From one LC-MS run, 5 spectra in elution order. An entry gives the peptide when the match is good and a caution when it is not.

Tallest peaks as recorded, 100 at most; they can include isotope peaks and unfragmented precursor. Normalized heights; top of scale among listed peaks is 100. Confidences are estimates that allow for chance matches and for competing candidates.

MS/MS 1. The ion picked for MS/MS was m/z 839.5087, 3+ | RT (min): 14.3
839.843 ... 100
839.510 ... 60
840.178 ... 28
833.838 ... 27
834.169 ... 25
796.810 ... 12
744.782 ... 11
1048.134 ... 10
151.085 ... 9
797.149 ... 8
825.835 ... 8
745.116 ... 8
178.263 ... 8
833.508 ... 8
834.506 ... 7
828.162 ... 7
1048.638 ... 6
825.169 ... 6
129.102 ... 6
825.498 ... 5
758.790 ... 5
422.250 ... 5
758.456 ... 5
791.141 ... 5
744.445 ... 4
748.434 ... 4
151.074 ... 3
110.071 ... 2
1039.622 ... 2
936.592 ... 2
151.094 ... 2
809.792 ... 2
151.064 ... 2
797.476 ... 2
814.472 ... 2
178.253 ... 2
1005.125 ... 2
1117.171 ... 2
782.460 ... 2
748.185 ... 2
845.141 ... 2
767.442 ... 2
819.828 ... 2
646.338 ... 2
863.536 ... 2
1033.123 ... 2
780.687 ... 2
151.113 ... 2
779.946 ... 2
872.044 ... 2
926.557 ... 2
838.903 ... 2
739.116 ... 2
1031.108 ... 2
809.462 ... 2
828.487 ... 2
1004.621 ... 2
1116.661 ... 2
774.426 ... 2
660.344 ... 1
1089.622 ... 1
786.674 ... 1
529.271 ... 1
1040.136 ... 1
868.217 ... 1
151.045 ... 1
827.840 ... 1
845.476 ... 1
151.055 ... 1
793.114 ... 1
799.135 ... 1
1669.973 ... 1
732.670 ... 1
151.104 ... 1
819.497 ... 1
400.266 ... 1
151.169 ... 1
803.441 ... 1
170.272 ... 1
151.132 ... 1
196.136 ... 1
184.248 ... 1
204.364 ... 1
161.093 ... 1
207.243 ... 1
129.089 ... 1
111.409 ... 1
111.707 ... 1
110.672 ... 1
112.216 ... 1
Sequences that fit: {"KGVHSHKKKKIRTSPTFRRPK": 0.90}
Molecular formula: C112H194N40O26
Calculated monoisotopic mass: 2515.5088 Da
Organism: Homo sapiens
Observed mass: 2515.504 Da
Ions assigned:
m/z 110.071: immonium H
m/z 129.102: y1-H2O
m/z 400.266: y3
m/z 422.250: b4
m/z 646.338: b6
m/z 744.782: y18³⁺
m/z 745.116: y18³⁺ isotope
m/z 774.426: b7
m/z 796.810: y20³⁺
m/z 797.149: y20³⁺ isotope
m/z 797.476: y20³⁺ 2nd isotope
m/z 833.508: prec-H2O³⁺
m/z 833.838: prec-NH3³⁺
m/z 834.169: prec-NH3³⁺ isotope
m/z 834.506: prec-NH3³⁺ 2nd isotope
m/z 839.510: prec³⁺
m/z 839.843: prec³⁺ isotope
m/z 840.178: prec³⁺ 2nd isotope
m/z 863.536: y14-NH3²⁺
m/z 872.044: y14²⁺
m/z 1004.621: y16²⁺
m/z 1005.125: y16²⁺ isotope
m/z 1039.622: y17-NH3²⁺
m/z 1048.134: y17²⁺
m/z 1048.638: y17²⁺ isotope
m/z 1089.622: y9
m/z 1116.661: y18²⁺
m/z 1117.171: y18²⁺ isotope

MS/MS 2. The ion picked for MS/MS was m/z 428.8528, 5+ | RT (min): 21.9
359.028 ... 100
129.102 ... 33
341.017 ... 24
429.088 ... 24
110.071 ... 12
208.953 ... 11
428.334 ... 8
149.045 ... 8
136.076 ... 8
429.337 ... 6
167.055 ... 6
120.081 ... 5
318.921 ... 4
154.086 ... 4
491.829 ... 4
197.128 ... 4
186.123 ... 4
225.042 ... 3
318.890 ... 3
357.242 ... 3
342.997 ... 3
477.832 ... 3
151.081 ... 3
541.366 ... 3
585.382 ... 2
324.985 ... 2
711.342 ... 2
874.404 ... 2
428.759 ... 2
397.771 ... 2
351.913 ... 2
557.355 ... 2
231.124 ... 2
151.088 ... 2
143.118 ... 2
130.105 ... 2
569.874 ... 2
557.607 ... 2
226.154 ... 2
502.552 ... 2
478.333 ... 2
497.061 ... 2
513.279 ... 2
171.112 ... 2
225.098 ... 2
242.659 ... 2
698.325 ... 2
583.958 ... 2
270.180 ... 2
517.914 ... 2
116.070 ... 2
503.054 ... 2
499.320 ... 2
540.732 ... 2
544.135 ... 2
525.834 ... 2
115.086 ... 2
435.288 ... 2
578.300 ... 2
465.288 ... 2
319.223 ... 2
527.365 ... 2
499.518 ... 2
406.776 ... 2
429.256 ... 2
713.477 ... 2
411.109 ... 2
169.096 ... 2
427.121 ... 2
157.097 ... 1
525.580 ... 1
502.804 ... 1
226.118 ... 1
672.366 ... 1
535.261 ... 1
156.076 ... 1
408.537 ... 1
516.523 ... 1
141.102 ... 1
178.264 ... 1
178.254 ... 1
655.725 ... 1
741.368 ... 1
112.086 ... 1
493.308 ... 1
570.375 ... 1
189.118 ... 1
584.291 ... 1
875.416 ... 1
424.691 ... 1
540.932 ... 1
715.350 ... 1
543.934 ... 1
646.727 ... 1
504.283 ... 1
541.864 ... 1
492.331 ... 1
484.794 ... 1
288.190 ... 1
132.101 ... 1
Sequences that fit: {"AKRTKKVGIVGKYGTRYGAS": 0.90}
Molecular formula: C95H162N30O26
Calculated monoisotopic mass: 2139.2277 Da
Organism: Homo sapiens
Observed mass: 2139.228 Da
Ions assigned:
m/z 112.086: immonium R-NH3
m/z 136.076: immonium Y
m/z 357.242: b6²⁺
m/z 397.771: b7-H2O²⁺
m/z 406.776: b7²⁺
m/z 435.288: b8²⁺
m/z 491.829: b9²⁺
m/z 492.331: b9²⁺ isotope
m/z 535.261: y5-H2O
m/z 541.366: b10²⁺
m/z 541.864: b10²⁺ isotope
m/z 569.874: b11²⁺
m/z 570.375: b11²⁺ isotope
m/z 585.382: b5
m/z 711.342: y7
m/z 713.477: b6
m/z 874.404: y8

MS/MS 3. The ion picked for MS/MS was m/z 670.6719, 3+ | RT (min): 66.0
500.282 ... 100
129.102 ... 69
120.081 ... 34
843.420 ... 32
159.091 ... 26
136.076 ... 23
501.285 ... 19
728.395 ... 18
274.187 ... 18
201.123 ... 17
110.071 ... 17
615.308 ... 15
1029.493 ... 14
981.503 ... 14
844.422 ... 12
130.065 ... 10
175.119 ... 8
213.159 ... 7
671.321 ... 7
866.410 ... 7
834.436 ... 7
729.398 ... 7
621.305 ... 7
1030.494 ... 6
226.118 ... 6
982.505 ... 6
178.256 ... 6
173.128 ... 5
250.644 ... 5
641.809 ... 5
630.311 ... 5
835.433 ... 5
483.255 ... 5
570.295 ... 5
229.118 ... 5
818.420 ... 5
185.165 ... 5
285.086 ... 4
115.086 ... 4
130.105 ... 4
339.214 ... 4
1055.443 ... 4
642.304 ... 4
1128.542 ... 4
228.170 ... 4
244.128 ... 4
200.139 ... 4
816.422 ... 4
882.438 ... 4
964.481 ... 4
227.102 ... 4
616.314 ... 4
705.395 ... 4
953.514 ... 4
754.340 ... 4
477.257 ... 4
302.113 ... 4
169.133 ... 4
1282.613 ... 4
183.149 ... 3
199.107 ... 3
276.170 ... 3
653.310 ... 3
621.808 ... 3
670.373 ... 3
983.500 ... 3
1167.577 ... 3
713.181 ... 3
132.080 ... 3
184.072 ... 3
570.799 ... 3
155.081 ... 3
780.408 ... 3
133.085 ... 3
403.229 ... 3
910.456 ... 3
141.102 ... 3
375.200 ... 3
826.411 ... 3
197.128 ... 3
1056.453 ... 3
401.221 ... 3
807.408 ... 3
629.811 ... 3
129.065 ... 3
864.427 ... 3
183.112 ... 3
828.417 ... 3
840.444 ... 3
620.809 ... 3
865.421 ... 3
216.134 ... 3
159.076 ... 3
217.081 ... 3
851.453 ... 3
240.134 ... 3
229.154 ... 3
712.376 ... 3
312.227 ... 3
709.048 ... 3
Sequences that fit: {"VKDKFSEFWDLDPEVR": 0.98}
Molecular formula: C93H136N22O28
Calculated monoisotopic mass: 2008.9894 Da
Organism: Homo sapiens
Observed mass: 2008.994 Da
Ions assigned:
m/z 120.081: immonium F
m/z 159.091: immonium W
m/z 175.119: y1
m/z 199.107: int(PE-CO)
m/z 201.123: int(DL-CO)
m/z 216.134: int(KD-CO)
m/z 217.081: int(SE)
m/z 227.102: int(PE)
m/z 228.170: b2
m/z 229.118: int(DL)
m/z 244.128: int(KD)
m/z 250.644: y4²⁺
m/z 274.187: y2
m/z 276.170: int(KF)
m/z 302.113: int(WD)
m/z 403.229: y3
m/z 483.255: y4-NH3
m/z 500.282: y4
m/z 501.285: y4 isotope
m/z 615.308: y5
m/z 616.314: y5 isotope
m/z 641.809: b10²⁺
m/z 653.310: y10²⁺
m/z 705.395: b6
m/z 728.395: y6
m/z 729.398: y6 isotope
m/z 816.422: b7-H2O
m/z 834.436: b7
m/z 835.433: b7 isotope
m/z 843.420: y7
m/z 844.422: y7 isotope
m/z 953.514: a8
m/z 964.481: b8-NH3
m/z 981.503: b8
m/z 982.505: b8 isotope
m/z 983.500: b8 2nd isotope
m/z 1029.493: y8
m/z 1030.494: y8 isotope
m/z 1167.577: b9
m/z 1282.613: b10

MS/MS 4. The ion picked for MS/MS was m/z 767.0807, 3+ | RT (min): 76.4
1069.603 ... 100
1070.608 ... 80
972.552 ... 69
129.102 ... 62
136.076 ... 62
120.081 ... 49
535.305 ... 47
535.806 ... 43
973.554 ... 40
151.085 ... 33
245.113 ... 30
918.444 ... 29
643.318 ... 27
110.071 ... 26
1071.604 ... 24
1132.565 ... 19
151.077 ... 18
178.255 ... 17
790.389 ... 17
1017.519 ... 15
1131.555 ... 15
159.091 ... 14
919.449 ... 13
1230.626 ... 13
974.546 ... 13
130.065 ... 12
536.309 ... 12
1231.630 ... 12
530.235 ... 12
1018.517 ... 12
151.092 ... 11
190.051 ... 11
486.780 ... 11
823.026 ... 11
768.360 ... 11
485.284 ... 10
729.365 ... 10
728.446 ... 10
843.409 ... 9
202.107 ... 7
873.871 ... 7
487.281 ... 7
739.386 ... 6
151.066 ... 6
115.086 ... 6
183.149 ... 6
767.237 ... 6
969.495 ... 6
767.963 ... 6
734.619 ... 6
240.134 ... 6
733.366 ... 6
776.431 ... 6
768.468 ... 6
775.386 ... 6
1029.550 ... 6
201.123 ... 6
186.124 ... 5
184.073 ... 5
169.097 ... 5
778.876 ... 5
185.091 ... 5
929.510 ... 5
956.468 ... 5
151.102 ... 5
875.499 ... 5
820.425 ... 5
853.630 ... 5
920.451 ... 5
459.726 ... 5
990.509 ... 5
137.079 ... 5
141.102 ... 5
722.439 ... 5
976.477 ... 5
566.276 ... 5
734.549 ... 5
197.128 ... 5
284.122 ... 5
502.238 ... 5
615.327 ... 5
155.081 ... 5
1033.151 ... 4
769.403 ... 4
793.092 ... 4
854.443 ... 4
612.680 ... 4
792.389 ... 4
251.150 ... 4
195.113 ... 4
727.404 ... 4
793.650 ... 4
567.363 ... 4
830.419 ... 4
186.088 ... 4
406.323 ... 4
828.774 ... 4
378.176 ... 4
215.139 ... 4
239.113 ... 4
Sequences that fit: {"YQTHIFQVNVPPVIRVYPE": 0.99}
Molecular formula: C109H163N27O28
Calculated monoisotopic mass: 2298.2161 Da
Organism: Homo sapiens
Observed mass: 2298.220 Da
Ions assigned:
m/z 110.071: immonium H
m/z 120.081: immonium F
m/z 136.076: immonium Y
m/z 137.079: immonium Y isotope
m/z 195.113: int(PP)
m/z 197.128: int(VP)
m/z 239.113: int(TH)
m/z 245.113: y2
m/z 251.150: int(HI)
m/z 459.726: b7²⁺
m/z 486.780: y8²⁺
m/z 487.281: y8²⁺ isotope
m/z 502.238: a4
m/z 530.235: b4
m/z 535.305: y9²⁺
m/z 535.806: y9²⁺ isotope
m/z 536.309: y9²⁺ 2nd isotope
m/z 566.276: b9²⁺
m/z 615.327: a5
m/z 643.318: b5
m/z 728.446: int(PVIRVY)
m/z 776.431: y6
m/z 790.389: b6
m/z 875.499: y7
m/z 918.444: b7
m/z 919.449: b7 isotope
m/z 920.451: b7 2nd isotope
m/z 972.552: y8
m/z 973.554: y8 isotope
m/z 1017.519: b8
m/z 1018.517: b8 isotope
m/z 1069.603: y9
m/z 1070.608: y9 isotope
m/z 1071.604: y9 2nd isotope
m/z 1131.555: b9
m/z 1132.565: b9 isotope
m/z 1230.626: b10
m/z 1231.630: b10 isotope

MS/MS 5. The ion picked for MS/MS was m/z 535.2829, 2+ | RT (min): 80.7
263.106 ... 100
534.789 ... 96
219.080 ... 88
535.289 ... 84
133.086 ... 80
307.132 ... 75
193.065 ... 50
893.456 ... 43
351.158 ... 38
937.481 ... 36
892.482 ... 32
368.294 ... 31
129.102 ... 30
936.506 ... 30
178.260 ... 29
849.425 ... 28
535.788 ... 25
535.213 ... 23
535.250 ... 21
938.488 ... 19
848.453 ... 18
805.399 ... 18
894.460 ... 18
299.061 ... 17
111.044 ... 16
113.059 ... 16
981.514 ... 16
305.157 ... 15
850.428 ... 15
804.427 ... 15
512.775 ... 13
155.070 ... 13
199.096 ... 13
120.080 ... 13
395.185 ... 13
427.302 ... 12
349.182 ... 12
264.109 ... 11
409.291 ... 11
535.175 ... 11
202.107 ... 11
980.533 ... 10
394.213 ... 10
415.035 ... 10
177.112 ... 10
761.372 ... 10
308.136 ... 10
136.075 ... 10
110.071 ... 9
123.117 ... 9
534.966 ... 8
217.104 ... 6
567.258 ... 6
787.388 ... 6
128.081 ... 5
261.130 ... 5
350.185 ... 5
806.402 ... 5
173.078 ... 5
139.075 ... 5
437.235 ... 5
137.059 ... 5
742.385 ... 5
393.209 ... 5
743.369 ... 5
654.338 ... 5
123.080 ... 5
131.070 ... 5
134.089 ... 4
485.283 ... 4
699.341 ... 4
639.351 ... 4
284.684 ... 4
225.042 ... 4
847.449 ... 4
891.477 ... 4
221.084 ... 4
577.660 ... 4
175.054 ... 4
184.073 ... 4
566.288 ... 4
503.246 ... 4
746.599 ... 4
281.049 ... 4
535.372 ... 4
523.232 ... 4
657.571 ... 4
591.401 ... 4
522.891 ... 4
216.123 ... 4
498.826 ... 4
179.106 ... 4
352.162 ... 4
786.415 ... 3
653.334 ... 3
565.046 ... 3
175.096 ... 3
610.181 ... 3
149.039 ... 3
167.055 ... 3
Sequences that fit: none found
Observed mass: 1068.551 Da

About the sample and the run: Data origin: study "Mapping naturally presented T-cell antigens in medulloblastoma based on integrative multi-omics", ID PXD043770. Taxon: Homo sapiens. Immunopeptidomics atlas of medulloblastoma: HLA class I and class II peptides were immunoprecipitated from tumors of patients and sequenced by LC-MS/MS to find tumor-associated antigens, compared against a benign immunopeptidome database and integrated with transcriptomic and epigenetic data. Each tumor gives HLA class I and, for some, class II eluates, often with repeated injections. Sample details: material: brain tumor tissue; clinical group: medulloblastoma; extract: HLA class II immunoprecipitation (Tü39 and L243). No protease was used to prepare these peptides. Spectra were acquired by HCD fragmentation; the instrument was Orbitrap Fusion Lumos.